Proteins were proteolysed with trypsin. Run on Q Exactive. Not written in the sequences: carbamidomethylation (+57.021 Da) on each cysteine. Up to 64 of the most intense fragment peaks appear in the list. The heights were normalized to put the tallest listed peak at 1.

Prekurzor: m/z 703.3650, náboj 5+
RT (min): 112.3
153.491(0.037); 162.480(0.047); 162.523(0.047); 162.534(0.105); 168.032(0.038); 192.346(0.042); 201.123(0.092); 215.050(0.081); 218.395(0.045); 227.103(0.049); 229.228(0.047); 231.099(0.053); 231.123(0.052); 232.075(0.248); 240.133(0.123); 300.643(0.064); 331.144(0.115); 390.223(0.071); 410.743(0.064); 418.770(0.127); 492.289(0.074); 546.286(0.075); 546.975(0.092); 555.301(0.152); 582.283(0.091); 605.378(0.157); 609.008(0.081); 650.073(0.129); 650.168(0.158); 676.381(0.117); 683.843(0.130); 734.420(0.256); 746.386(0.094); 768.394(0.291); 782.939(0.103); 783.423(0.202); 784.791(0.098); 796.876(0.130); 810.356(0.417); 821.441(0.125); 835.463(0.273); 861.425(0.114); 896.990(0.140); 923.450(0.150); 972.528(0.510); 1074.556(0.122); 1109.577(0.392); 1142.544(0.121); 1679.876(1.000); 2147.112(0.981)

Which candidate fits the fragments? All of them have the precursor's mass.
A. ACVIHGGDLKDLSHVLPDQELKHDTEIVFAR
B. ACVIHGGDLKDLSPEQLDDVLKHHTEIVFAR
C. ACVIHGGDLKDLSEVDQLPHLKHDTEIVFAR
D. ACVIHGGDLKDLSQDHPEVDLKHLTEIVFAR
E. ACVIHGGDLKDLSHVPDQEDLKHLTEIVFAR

It is B, ACVIHGGDLKDLSPEQLDDVLKHHTEIVFAR. Ion types: b and y; matched: 11 for A, 18 for B, 11 for C, 11 for D and 11 for E.

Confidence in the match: secure, 99%
Marked peaks: 492.289 y4; 605.378 y5; 734.420 y6; 835.463 y7; 972.528 y8; 1109.577 y9; 555.301 y9++; 782.939 y13++; 1679.876 y14; 896.990 y15++; 2147.112 y18; 821.441 y21+++; 232.075 b2; 331.144 b3; 810.356 b8; 923.450 b9; 683.843 b13++; 796.876 b15++; 546.286 y9-H2O++; 201.123 LS internal; 227.103 PE internal; 231.099 TE internal